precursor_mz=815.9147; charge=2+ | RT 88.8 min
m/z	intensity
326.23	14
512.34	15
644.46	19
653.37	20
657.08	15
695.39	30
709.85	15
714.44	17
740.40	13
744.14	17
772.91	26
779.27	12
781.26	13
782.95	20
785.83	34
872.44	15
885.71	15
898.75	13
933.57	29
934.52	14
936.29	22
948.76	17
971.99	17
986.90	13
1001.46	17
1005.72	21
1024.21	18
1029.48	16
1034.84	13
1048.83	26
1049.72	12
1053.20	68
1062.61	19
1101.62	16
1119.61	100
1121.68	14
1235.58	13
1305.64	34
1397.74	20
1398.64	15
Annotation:
| m/z | ion |
|---|---|
| 695.39 | y6 |
| 933.57 | y8 +HT |
| 1062.61 | y9 +E |
| 1119.61 | y10 +G |
| 1305.64 | y11 +W |
| 653.37 | y11^2 |
| 709.85 | y12^2 +L |
| 326.23 | b3 +(+27.99)-LAL |
| 512.34 | b4 +W |
| 1121.68 | b10 |
| 1397.74 | b12 +LY |
| 1101.62 | y10-H2O |
| 644.46 | y11-H2O^2 |
| 934.52 | y8+i |
| 1398.64 | b12+i |
Likeliest peptide: (+27.99)-LALWGEHTGQLYSK
How sure: 85%
Could also be: none close
Modifications: formylation on the N-terminus | Elemental formula: C75H111N19O22 | Precursor mass error: -0.2 ppm | Share of listed intensity explained: 44% | Cleavages seen: 8 of 13 | Neutral mass: 1629.815 Da

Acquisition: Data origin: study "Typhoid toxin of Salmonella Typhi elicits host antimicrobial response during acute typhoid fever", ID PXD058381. The sample comes from Homo sapiens. enzyme=trypsin. The peptide ions were fragmented by CID; the mass spectrometer was LTQ Orbitrap Elite. Expect fragment mass errors of up to 0.5 m/z.